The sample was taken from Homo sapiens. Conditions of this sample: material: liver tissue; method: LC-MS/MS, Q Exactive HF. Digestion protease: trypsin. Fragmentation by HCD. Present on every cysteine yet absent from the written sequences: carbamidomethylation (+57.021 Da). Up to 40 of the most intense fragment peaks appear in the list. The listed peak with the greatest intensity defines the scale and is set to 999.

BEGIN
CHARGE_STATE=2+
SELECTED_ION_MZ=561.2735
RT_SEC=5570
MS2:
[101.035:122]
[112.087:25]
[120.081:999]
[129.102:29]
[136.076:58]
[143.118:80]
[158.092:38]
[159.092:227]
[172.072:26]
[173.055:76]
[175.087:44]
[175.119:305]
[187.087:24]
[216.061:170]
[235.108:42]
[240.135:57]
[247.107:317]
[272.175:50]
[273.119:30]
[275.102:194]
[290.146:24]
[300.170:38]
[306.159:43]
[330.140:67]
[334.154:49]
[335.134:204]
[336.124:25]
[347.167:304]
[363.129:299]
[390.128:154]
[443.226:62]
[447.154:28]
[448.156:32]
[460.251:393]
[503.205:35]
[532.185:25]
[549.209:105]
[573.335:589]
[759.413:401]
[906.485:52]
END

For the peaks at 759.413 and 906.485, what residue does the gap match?
The distance between the peaks is 147.072, which fits the residue mass of phenylalanine (F), 147.068.

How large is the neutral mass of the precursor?
In daltons, 1120.532, from (m/z − 1.00728) × 2.

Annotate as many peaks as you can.
175.119: y1 +R, 290.146: y2 +D, 347.167: y3 +G, 460.251: y4 +L, 573.335: y5 +L, 759.413: y6 +W, 906.485: y7 +F, 101.035: b1 +[Carbamyl]-G, 216.061: b2 +D, 363.129: b3 +F, 549.209: b4 +W, 158.092: y1-NH3, 273.119: y2-NH3, 330.140: y3-NH3, 443.226: y4-NH3, 335.134: a3, 173.055: internal GD, 272.175: internal WL-CO, 300.170: internal WL, 306.159: internal FW-CO, 334.154: internal FW, 112.087: imm R-NH3, 120.081: imm F, 159.092: imm W

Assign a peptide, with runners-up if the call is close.
[Carbamyl]-GDFWLLGDR
ID confidence: 99%
Not ruled out: none

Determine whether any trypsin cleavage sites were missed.
It has none.